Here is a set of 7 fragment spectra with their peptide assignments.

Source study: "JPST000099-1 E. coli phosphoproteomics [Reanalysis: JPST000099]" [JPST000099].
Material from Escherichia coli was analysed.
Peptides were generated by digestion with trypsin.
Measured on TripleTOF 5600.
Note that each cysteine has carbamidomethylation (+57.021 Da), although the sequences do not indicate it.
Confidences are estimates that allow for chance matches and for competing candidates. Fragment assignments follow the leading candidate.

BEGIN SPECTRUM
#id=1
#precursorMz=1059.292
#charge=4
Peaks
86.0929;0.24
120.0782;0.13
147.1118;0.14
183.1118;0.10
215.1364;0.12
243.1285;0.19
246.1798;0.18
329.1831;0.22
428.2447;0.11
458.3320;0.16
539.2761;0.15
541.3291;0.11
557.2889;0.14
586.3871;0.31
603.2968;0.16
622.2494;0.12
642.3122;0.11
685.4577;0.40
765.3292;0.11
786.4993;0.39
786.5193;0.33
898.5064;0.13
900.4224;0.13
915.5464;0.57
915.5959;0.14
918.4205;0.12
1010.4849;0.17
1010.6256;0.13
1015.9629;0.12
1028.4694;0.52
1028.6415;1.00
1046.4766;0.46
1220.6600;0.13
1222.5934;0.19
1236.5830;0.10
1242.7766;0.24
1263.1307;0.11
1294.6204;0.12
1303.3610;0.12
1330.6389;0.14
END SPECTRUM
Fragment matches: y1 at 147.1118, y2 at 246.1798, y4 at 458.3320, y5 at 586.3871, y6 at 685.4577, y7 at 786.4993, y8 at 915.5464, y9 at 1028.6415, y11 at 1242.7766, b6 at 603.2968, b10 at 918.4205, b11 at 1046.4766, b25^2 at 1294.6204, y9-18 at 1010.6256, b2-18 at 183.1118, b7-18 at 642.3122, b10-18 at 900.4224, b11-18 at 1028.4694, internal TL at 215.1364, internal NLT at 329.1831, internal PFFDD at 622.2494, immonium F at 120.0782
Candidate sequences:
  VTLSSDGNGSQPFFDDEGNLTHIGVAGFETLLETVQVLVK [probable]

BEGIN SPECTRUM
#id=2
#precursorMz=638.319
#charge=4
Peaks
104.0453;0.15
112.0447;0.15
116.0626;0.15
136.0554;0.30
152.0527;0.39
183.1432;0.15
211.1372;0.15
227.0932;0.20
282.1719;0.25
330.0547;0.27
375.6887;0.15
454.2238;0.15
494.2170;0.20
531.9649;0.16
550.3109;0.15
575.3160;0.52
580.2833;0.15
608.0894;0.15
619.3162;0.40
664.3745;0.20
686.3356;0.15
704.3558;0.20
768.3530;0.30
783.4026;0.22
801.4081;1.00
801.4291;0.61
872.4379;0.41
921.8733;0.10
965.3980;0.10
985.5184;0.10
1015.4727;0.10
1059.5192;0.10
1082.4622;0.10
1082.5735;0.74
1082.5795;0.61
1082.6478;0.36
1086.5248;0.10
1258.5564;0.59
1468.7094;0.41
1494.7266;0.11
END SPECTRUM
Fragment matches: y5 at 575.3160, y6 at 704.3558, y7 at 801.4081, y8 at 872.4379, y9 at 985.5184, y10 at 1082.5795, y6-18 at 686.3356, y7-18 at 783.4026, b6-18 at 619.3162, b7-18^2 at 375.6887
Candidate sequences:
  IHLDASMSCAGDPIPLAPETVAER [probable]

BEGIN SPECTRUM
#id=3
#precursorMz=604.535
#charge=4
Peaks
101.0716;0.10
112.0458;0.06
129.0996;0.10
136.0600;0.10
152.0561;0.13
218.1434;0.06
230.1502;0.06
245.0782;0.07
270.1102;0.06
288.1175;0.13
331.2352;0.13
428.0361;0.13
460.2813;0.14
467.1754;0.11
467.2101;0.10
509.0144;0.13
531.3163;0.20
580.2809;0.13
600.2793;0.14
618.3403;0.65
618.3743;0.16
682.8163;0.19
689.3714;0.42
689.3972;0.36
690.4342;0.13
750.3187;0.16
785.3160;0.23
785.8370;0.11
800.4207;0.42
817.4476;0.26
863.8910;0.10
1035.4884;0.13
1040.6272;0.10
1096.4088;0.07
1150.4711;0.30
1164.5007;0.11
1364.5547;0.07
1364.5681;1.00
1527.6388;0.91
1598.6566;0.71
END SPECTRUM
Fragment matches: y3 at 331.2352, y4 at 460.2813, y5 at 531.3163, y6 at 618.3403, y7 at 689.3714, y8 at 817.4476, b5 at 580.2809, b11 at 1150.4711, b13 at 1364.5681, b14 at 1527.6388, b15 at 1598.6566, y8-17 at 800.4207, precursor-17^4 at 600.2793, internal SAE-18 at 270.1102, internal SAE at 288.1175, immonium Q at 101.0716
Candidate sequences:
  AEEHISSSHGDVDYAQASAELAK [probable]

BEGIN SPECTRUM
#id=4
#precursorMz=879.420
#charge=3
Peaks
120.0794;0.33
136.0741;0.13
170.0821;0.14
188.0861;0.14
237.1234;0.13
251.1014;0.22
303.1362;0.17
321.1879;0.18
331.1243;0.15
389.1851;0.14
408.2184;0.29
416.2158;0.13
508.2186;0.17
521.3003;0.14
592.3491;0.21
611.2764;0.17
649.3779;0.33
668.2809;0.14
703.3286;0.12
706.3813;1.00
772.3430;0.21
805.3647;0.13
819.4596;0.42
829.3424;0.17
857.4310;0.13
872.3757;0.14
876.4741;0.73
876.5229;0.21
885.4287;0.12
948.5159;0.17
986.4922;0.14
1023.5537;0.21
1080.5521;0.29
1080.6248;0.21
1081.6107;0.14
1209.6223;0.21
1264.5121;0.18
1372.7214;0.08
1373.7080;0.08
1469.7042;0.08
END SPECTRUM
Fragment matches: y4 at 408.2184, y5 at 521.3003, y8 at 706.3813, y9 at 819.4596, y10 at 876.4741, y11 at 1023.5537, y12 at 1080.5521, y13 at 1209.6223, b10 at 885.4287, y15-18 at 1469.7042, b8-17 at 668.2809, immonium F at 120.0794, immonium Y at 136.0741
Candidate sequences:
  QNGDGVGGSITYDYEGFGIGGAISSSK [probable]

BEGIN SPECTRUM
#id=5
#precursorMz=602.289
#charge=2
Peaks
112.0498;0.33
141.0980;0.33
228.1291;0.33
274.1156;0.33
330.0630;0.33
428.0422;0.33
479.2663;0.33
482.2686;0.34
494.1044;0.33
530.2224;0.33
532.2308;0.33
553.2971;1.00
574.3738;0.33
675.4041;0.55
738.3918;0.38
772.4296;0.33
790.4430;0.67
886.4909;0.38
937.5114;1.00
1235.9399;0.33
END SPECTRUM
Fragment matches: y7 at 675.4041, y8 at 790.4430, y9 at 937.5114, y8-18 at 772.4296, b5-98 at 532.2308, precursor-98^2 at 553.2971
Candidate sequences:
  S(+79.97)VFDTLATAAK [probable]

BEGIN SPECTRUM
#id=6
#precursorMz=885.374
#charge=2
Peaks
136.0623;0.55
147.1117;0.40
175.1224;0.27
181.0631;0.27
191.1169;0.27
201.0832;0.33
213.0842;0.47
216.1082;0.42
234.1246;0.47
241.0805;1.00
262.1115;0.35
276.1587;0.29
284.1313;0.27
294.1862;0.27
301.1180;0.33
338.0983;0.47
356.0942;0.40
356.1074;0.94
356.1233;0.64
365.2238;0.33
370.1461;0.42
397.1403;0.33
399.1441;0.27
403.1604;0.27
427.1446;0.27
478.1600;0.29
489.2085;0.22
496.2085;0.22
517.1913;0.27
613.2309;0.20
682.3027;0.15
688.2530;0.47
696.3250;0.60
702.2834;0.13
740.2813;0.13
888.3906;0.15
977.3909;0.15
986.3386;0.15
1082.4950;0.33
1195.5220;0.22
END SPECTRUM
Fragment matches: y1 at 147.1117, y2 at 294.1862, y3 at 365.2238, y6 at 696.3250, y10 at 1082.4950, b2 at 241.0805, b3 at 356.1074, b4 at 427.1446, b6 at 688.2530, b3-18 at 338.0983, b9-17 at 986.3386, a2 at 213.0842, internal AMAE at 403.1604
Candidate sequences:
  (-17.03)-QEDANFSNNAMAEAFK [confident]

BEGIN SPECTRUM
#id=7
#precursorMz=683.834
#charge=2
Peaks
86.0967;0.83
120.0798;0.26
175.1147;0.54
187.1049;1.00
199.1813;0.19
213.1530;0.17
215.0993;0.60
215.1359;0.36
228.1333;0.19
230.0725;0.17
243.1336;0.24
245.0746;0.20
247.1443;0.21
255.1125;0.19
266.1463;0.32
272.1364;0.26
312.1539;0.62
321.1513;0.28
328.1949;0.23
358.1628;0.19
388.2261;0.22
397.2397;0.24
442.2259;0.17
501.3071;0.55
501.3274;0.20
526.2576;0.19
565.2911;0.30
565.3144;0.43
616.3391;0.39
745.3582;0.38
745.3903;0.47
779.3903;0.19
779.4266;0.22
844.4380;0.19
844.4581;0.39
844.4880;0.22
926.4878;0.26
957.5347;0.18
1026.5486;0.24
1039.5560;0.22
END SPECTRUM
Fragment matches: y3 at 388.2261, y4 at 501.3071, y5 at 616.3391, y6 at 745.3903, y7 at 844.4581, y8 at 957.5347, b2 at 243.1336, y2-17 at 272.1364, y9-98 at 1026.5486, b3-98 at 312.1539, a2 at 215.1359, internal EDL at 358.1628, internal DLVN at 442.2259, immonium L/I at 86.0967
Candidate sequences:
  LES(+79.97)LVEDLVNR [confident]